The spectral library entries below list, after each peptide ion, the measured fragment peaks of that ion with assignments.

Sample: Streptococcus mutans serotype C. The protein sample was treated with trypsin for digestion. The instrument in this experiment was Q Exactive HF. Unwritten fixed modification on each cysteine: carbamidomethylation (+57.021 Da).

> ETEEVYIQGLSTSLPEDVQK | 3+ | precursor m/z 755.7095
159.092 18
173.129 5
175.119 6
183.076 6
186.087 5
199.181 19
200.139 21
213.087 7 b2-H2O+
216.098 13
227.175 15
228.135 5
235.145 5
241.082 6
242.151 7
244.166 7
249.160 5
258.145 5 y2-NH3+
259.092 16
275.169 6 y2+
276.166 12
285.134 21
299.172 7 internal-IQG
303.696 11
342.126 23 b3-H2O+
374.239 6 y3+
414.176 25
417.221 6
441.199 15 internal-PEDV
462.234 6 internal-YIQG
471.176 17 b4-H2O+
485.213 6
489.262 6 y4+
542.237 15
570.243 15 b5-H2O+
580.283 19
588.254 5 b5+
627.326 6
643.284 14
655.315 14
693.359 15
710.345 6
715.362 100 y6+
728.369 18
733.299 12 b6-H2O+
738.352 23
751.309 6 b6+
824.415 25
825.407 24
828.444 16 y7+
915.473 16 y8+
937.483 7
943.551 6
961.514 6
994.515 30
1016.518 7 y9+
1031.453 5 b9-H2O+
1049.484 7 b9+
1050.490 12
1068.498 6
1103.557 22 y10+
1180.574 6
1181.577 7
1281.592 6
1282.597 19
Certainty: secure

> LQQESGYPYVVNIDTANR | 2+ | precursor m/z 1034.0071
175.118 3 y1+
216.384 2
225.122 4 b2-NH3+
233.127 2 internal-YP-CO
240.096 6 internal-QE-H2O
242.149 16 b2+
257.123 2 internal-QQ
258.107 7 internal-QE
261.123 1 internal-YP
272.133 2 y2-NH3+
289.159 2 y2+
297.152 1
303.643 5
303.691 10
327.130 1
353.176 1 b3-NH3+
360.193 6 y3+
369.141 2
370.207 7 b3+
385.134 4
391.156 2
415.342 2
444.216 1 y4-NH3+
461.245 25 y4+
473.281 5
495.182 4
499.251 2 b4+
502.191 1
505.231 1
520.204 4
537.226 1
548.199 5
576.271 8 y5+
676.256 2
689.354 4 y6+
715.742 1
762.370 2
786.372 2 y7-NH3+
788.345 2 b7-H2O+
803.394 16 y7+
806.361 2 b7+
902.465 18 y8+
962.481 2
1001.532 8 y9+
1109.562 2
1110.546 1
1164.586 4 y10+
1210.599 3
1244.619 5 y11-NH3+
1261.648 100 y11+
1262.986 2
1424.701 8 y12+
1481.734 15 y13+
1483.700 2
1568.775 13 y14+
1569.757 13
1570.781 3
1697.810 9 y15+
1698.786 6
1808.820 2 y16-NH3+
1825.841 4 y16+
1826.800 4
Certainty: secure

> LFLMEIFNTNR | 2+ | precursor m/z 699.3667
101.071 4
104.053 6 immonium M
110.072 12
117.103 20
120.081 92 immonium F
129.065 3
129.102 21
130.086 4
136.076 18
147.114 4
158.092 4 y1-NH3+
159.092 4
169.134 13
175.119 38 y1+
185.165 7
187.143 3
194.081 4
197.129 5
200.140 4
201.124 4
211.108 11
217.137 19 internal-LM-CO
228.134 43
233.165 88 a2+
233.191 5
245.132 6 internal-LM
261.091 14 internal-ME
261.159 100 b2+
299.176 4
303.643 14
341.219 11
374.174 13 internal-LME
374.242 23 b3+
390.206 5 y3+
504.247 22 y4+
521.246 6 internal-FLME
522.302 31
634.300 4 y5-NH3+
651.321 54 y5+
690.356 4 precursor-H2O++
718.769 6
738.373 20
742.845 6
749.349 4
764.404 51 y6+
828.380 5
828.868 12
853.403 6
875.441 6 y7-H2O+
877.902 4
878.394 14
878.878 6
879.412 6
893.446 76 y7+
934.439 12
934.940 17
954.459 7
955.447 5
990.463 6
1015.475 4
1024.490 83 y8+
1137.571 60 y9+
1284.622 4
1347.609 4
Certainty: secure

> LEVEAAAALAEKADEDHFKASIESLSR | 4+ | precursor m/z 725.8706
201.088 8
201.124 22
214.118 7 internal-AAA
215.085 18
215.139 100 a2+
216.545 12
216.570 30
226.118 6
229.118 20
233.095 19
243.134 78 b2+
249.157 6
260.197 8
268.164 6
272.124 6 internal-EAA
278.113 10
300.155 11 internal-VEA
303.680 32
328.168 8
343.160 6 internal-EAAA
371.191 6 internal-VEAA
466.253 8
569.321 6 y10++
585.358 19
617.386 9
637.839 7 y11++
659.909 6
698.395 8
703.421 6
791.416 16 y7+
793.430 7
810.515 31
834.481 6
852.914 6 y15++
854.089 8
862.470 36 y8+
877.424 6
887.119 6
896.948 8
902.517 21
917.462 7
918.436 6
923.583 19
981.480 17 y17++
981.967 18
990.555 32 y9+
991.540 9
1016.991 23 y18++
1017.505 35
1031.550 22
1073.525 9 y19++
1074.053 8
1074.545 17
1109.059 9 y20++
1144.579 8 y21++
1180.591 11
1189.619 7
1190.755 7
1191.742 10
1215.601 7 y23++
1304.675 15
Certainty: secure